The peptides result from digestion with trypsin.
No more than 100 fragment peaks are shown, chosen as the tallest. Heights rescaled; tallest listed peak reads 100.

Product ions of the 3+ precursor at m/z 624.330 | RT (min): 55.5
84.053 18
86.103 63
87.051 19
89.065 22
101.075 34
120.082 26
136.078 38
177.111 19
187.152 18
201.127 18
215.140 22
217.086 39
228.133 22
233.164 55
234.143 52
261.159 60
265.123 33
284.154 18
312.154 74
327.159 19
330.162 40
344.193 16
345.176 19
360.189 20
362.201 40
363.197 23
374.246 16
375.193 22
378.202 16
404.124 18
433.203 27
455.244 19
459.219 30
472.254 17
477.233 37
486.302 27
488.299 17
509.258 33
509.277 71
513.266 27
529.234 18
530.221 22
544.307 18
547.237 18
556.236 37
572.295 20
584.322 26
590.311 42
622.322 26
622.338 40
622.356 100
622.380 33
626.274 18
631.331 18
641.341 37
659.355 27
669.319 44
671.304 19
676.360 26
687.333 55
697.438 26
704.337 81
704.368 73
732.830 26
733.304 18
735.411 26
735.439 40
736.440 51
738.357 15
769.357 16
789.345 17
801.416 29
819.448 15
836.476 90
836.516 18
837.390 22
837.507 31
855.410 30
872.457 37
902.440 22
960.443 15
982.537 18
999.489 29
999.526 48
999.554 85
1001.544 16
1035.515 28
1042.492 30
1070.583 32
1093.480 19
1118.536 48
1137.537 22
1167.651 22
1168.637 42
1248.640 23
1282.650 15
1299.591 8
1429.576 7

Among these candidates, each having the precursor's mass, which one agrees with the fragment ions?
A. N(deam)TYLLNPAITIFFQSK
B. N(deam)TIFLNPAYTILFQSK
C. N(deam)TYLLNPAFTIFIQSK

Answer B: N(deam)TIFLNPAYTILFQSK. Matching the b and y ions to the spectrum gives 5 for A, 19 for B and 7 for C.

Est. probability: 0.98
Peak annotations:
- 120.08: immonium F
- 136.08: immonium Y
- 215.14: internal-TI
- 217.09: b2
- 228.13: internal-LN
- 233.16: internal-IF-CO
- 234.14: y2
- 261.16: internal-IF
- 312.15: b3-H2O
- 330.16: b3
- 344.19: y3-H2O
- 345.18: y3-NH3
- 360.19: internal-YTI-H2O
- 362.20: y3
- 374.25: internal-IFL
- 378.20: internal-YTI
- 459.22: b4-H2O
- 472.25: internal-FLNP
- 477.23: b4
- 509.28: y4
- 584.32: y10²⁺
- 590.31: b5
- 622.36: y5
- 641.34: y11²⁺
- 687.33: b6-NH3
- 704.37: b6
- 735.44: y6
- 801.42: b7
- 819.45: y7-NH3
- 836.48: y7
- 855.41: b8-NH3
- 872.46: b8
- 982.54: y8-NH3
- 999.55: y8
- 1035.52: b9
- 1070.58: y9
- 1118.54: b10-H2O
- 1167.65: y10